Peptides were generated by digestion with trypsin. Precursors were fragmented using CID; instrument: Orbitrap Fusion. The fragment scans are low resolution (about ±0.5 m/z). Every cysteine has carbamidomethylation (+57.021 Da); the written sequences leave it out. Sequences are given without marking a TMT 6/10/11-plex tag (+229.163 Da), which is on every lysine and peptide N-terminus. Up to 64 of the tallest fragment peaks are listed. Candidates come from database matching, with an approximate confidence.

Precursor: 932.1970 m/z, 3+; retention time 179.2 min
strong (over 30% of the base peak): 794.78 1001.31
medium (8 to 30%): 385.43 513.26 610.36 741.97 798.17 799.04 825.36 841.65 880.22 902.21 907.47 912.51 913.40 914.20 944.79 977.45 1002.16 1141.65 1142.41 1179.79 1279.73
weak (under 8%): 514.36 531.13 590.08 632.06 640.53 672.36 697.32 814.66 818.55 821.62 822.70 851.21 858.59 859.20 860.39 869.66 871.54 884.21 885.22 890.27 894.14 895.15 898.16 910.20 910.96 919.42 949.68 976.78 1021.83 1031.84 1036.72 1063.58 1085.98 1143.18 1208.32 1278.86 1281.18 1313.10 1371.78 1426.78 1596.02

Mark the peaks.
| m/z | ion |
|---|---|
| 794.78 | y7 |
| 1001.31 | b18^2 |
| 912.51 | b8 |
| 513.26 | y4 |
| 944.79 | b17^2 |
| 907.47 | y8 |
| 1141.65 | b21^2 |
| 977.45 | y18^2 |
| 385.43 | y3 |
| 1179.79 | b11 |
| 880.22 | b16^2 |
| 741.97 | b14^2 |
| 913.40 | b8 iso1 |
| 841.65 | b7 |
| 1036.72 | y9 |
| 1278.86 | b12 |
| 514.36 | y4 iso1 |
| 1596.02 | b15 |

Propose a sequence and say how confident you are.
LDAPAGSAPGLVFGLYELPALQPLR
ID confidence: 99%